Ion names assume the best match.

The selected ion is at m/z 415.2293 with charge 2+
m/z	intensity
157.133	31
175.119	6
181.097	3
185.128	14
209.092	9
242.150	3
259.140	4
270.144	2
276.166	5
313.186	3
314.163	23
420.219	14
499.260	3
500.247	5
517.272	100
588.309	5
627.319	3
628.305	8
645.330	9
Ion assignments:
  175.119 y1 +R
  276.166 y2 +T
  420.219 y4 +GS
  517.272 y5 +P
  259.140 y5²⁺
  645.330 y6 +Q
  185.128 b2 +AL
  313.186 b3 +Q
  499.260 y5-H2O
  500.247 y5-NH3
  627.319 y6-H2O
  628.305 y6-NH3
  314.163 y6-H2O²⁺
  157.133 a2
  242.150 internal LQ
Top candidate: ALQPGSTR (prob. 99%)
Mods: none
Elemental formula: C34H60N12O12
Share of listed intensity explained: 92%
Protein match: Protein FAM170A (FAM170A, A1A519)
Position in protein: 32-39
Taxon: Homo sapiens
Precursor neutral mass: 828.444 Da
Stretches of unproven order: A1-L2, G5-S6

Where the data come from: Sample species: Homo sapiens. Fragmentation | HCD.